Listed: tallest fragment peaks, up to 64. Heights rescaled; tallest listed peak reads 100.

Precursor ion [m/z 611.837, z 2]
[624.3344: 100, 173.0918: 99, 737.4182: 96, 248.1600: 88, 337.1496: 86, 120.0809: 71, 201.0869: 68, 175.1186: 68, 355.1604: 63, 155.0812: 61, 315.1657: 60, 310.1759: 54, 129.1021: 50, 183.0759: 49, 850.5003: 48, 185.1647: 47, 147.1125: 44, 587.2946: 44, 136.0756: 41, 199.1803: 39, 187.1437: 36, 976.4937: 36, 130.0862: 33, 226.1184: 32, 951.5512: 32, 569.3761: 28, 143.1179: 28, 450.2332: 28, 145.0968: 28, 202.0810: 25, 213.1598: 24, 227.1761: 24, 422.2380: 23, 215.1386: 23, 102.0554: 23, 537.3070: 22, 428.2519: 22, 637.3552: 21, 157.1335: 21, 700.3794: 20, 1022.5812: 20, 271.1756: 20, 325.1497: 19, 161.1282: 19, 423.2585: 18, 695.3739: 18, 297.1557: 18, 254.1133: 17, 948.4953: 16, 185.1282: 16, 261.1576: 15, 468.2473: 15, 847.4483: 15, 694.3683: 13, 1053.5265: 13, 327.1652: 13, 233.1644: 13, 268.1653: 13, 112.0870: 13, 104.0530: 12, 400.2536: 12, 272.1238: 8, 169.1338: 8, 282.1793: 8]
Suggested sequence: EAATLISNLYK
Match confidence: 0.55
Not ruled out: EATALISNLYK 0.20; anything else 0.25
Neutral mass: 1221.659 Da
What each peak is (best match):
[624.3344: 100 [y5], 173.0918: 99 [a2], 737.4182: 96 [y6], 248.1600: 88 [unknown], 337.1496: 86 [unknown], 120.0809: 71 [unknown], 201.0869: 68 [b2], 175.1186: 68 [unknown], 355.1604: 63 [b4-H2O], 155.0812: 61 [unknown], 315.1657: 60 [int. ISN], 310.1759: 54 [y2], 129.1021: 50 [y1-H2O], 183.0759: 49 [b2-H2O], 850.5003: 48 [y7], 185.1647: 47 [unknown], 147.1125: 44 [y1], 587.2946: 44 [unknown], 136.0756: 41 [immonium Y], 199.1803: 39 [unknown], 187.1437: 36 [unknown], 976.4937: 36 [unknown], 130.0862: 33 [y1-NH3], 226.1184: 32 [unknown], 951.5512: 32 [y8], 569.3761: 28 [unknown], 143.1179: 28 [unknown], 450.2332: 28 [unknown], 145.0968: 28 [unknown], 202.0810: 25 [unknown], 213.1598: 24 [unknown], 227.1761: 24 [unknown], 422.2380: 23 [unknown], 215.1386: 23 [unknown], 102.0554: 23 [a1], 537.3070: 22 [y4], 428.2519: 22 [int. LISN], 637.3552: 21 [unknown], 157.1335: 21 [unknown], 700.3794: 20 [unknown], 1022.5812: 20 [y9], 271.1756: 20 [unknown], 325.1497: 19 [unknown], 161.1282: 19 [unknown], 423.2585: 18 [y3], 695.3739: 18 [unknown], 297.1557: 18 [int. ISN-H2O], 254.1133: 17 [b3-H2O], 948.4953: 16 [unknown], 185.1282: 16 [unknown], 261.1576: 15 [unknown], 468.2473: 15 [b5-H2O], 847.4483: 15 [unknown], 694.3683: 13 [unknown], 1053.5265: 13 [unknown], 327.1652: 13 [unknown], 233.1644: 13 [unknown], 268.1653: 13 [unknown], 112.0870: 13 [unknown], 104.0530: 12 [unknown], 400.2536: 12 [unknown], 272.1238: 8 [b3], 169.1338: 8 [unknown], 282.1793: 8 [unknown]]

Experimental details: The biological material was derived from Prorocentrum donghaiense. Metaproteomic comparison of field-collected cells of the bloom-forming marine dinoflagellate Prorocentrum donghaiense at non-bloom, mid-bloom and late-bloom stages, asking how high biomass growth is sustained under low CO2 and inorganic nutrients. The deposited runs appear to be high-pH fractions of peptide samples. Experimental condition: material: cells (field phytoplankton); setting: coastal sea, dinoflagellate bloom area; extract: tryptic peptides, high-pH reversed-phase fraction. The digestion used trypsin. Which instrument and fragmentation? Q Exactive HF and HCD.